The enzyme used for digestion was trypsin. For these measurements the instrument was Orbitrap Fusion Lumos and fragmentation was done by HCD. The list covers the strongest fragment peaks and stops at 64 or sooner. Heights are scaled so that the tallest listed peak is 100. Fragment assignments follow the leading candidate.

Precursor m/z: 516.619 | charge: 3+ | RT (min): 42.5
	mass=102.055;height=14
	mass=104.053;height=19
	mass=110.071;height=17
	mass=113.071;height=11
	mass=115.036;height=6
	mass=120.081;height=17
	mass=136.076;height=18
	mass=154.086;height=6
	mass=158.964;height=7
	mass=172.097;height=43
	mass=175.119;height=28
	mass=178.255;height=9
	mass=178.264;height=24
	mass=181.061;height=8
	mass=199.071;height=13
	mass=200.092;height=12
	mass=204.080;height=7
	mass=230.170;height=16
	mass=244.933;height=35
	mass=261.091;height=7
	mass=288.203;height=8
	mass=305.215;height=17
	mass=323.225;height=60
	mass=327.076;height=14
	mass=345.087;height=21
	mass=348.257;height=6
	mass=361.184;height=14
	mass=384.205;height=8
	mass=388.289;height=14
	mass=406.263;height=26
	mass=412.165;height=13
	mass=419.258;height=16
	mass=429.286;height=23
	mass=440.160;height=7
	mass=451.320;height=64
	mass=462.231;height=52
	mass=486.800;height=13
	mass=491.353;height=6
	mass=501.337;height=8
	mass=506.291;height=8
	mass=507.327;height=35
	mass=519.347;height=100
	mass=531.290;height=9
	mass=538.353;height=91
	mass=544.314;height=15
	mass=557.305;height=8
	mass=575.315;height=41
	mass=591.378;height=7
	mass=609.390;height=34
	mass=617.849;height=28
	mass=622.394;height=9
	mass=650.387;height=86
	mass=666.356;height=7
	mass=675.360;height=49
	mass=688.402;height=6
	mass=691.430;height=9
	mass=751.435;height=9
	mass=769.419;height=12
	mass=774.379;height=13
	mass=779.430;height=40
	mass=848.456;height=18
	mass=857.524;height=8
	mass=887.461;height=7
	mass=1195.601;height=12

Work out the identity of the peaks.
y1 +K[+304.2071]: 451.320
y2 +S: 538.353
y3 +A: 609.390
y4 +C[+57.0215]: 769.419
b1 +[+304.2071]-T: 406.263
b2 +L: 519.347
b3 +M: 650.387
b4 +E: 779.430
y3-H2O: 591.378
b2-H2O: 501.337
a2: 491.353
a3: 622.394
a4: 751.435
imm(E): 102.055
imm(M): 104.053
whole tag: 305.215

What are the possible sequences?
[+304.2071]-TLMEC[+57.0215]ASK[+304.2071] [99%]